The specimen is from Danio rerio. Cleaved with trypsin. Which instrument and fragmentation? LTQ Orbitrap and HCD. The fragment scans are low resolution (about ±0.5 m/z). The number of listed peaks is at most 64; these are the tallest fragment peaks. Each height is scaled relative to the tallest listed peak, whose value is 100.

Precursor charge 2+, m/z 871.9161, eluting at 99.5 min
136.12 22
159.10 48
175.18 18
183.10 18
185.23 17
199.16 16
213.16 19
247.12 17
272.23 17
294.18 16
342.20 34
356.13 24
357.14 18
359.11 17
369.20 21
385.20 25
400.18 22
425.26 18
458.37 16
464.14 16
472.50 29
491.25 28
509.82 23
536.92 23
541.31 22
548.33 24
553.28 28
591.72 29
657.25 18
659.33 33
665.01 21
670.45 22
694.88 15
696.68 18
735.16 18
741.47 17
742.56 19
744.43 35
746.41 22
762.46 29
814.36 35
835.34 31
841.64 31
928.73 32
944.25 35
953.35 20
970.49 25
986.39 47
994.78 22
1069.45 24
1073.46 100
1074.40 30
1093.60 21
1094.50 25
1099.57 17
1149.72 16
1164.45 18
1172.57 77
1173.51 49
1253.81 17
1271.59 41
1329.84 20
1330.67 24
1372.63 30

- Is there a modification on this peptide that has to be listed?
  Yes, this peptide carries carbamidomethylation on C10.

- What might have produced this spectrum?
  LAWTVVSGDC[Carbamidomethyl]GATMFK (near certain)

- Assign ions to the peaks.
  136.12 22 unknown
159.10 48 imm(W)
175.18 18 unknown
183.10 18 unknown
185.23 17 b2
199.16 16 unknown
213.16 19 unknown
247.12 17 unknown
272.23 17 unknown
294.18 16 y2
342.20 34 unknown
356.13 24 unknown
357.14 18 unknown
359.11 17 unknown
369.20 21 unknown
385.20 25 unknown
400.18 22 unknown
425.26 18 y3
458.37 16 unknown
464.14 16 unknown
472.50 29 unknown
491.25 28 unknown
509.82 23 unknown
536.92 23 unknown
541.31 22 unknown
548.33 24 unknown
553.28 28 b5-18
591.72 29 unknown
657.25 18 unknown
659.33 33 unknown
665.01 21 unknown
670.45 22 b6
694.88 15 unknown
696.68 18 unknown
735.16 18 unknown
741.47 17 unknown
742.56 19 unknown
744.43 35 unknown
746.41 22 unknown
762.46 29 unknown
814.36 35 y7
835.34 31 unknown
841.64 31 unknown
928.73 32 unknown
944.25 35 unknown
953.35 20 unknown
970.49 25 unknown
986.39 47 y9
994.78 22 unknown
1069.45 24 unknown
1073.46 100 y10
1074.40 30 y10+i
1093.60 21 unknown
1094.50 25 unknown
1099.57 17 unknown
1149.72 16 unknown
1164.45 18 unknown
1172.57 77 y11
1173.51 49 y11+i
1253.81 17 unknown
1271.59 41 y12
1329.84 20 unknown
1330.67 24 unknown
1372.63 30 y13